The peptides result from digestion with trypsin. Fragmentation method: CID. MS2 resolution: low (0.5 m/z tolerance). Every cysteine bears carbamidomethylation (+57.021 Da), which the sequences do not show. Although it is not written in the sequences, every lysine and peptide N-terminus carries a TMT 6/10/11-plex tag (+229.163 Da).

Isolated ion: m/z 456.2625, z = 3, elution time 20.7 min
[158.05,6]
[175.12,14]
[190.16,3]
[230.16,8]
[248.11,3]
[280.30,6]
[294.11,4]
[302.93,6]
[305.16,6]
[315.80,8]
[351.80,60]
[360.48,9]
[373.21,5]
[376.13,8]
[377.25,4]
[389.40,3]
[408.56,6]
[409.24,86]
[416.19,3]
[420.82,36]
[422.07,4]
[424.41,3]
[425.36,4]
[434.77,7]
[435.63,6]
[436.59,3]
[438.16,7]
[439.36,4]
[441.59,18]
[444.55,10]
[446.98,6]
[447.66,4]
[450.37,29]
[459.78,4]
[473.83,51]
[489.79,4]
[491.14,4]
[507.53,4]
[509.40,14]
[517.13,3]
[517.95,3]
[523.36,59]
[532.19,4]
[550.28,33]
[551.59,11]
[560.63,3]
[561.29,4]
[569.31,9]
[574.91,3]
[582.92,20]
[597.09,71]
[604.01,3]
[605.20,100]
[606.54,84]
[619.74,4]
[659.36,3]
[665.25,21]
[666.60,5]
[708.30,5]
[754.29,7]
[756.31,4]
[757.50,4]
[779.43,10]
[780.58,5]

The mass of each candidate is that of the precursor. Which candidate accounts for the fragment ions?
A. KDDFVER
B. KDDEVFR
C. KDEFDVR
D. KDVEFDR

Option B: KDDEVFR.

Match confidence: 99%
Fragment matches: 409.24 b3 2+; 597.09 b6 2+; 351.80 b2 2+; 523.36 b5 2+; 473.83 b4 2+; 550.28 y4; 450.37 precursor-H2O 3+; 665.25 y5; 175.12 y1